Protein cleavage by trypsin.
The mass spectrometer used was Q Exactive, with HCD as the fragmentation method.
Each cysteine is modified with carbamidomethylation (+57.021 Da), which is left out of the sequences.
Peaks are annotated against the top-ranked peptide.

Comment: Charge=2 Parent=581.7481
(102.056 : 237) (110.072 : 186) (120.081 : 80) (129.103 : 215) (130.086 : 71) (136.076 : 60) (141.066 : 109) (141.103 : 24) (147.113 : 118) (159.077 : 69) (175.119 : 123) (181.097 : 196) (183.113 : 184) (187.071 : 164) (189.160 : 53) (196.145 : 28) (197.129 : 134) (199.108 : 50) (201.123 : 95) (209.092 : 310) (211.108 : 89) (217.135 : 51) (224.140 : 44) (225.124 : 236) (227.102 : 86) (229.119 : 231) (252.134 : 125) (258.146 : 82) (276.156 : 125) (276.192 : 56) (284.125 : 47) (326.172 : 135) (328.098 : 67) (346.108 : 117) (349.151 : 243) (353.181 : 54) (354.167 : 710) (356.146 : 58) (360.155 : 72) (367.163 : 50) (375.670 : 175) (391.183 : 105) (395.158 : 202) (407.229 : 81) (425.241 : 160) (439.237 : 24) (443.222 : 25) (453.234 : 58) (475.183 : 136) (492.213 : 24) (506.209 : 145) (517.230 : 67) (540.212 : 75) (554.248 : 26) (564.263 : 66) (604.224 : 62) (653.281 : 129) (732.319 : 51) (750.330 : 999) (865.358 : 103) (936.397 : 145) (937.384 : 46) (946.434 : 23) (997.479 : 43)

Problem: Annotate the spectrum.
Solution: y6 at 750.330; b2-H2O at 209.092; a1 at 102.056; y1-H2O at 129.103; b4-H2O at 395.158; y6^2 at 375.670; internal AD at 187.071; y8 at 936.397; y4 at 506.209; internal DPFD at 475.183; y5 at 653.281; y2 at 276.156; y1 at 147.113; y3 at 391.183; y7 at 865.358; b2 at 227.102; y2-H2O at 258.146; imm. F at 120.081; internal DPF at 360.155; y1-NH3 at 130.086; internal AD-CO at 159.077; y9^2 at 517.230; internal PFDDE at 604.224; y6-H2O at 732.319; a2 at 199.108; internal PAD at 284.125; b5-H2O at 492.213

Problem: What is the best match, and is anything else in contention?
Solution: EPADPFDDEK
Assignment confidence: near certain, 99%
Runners-up: none found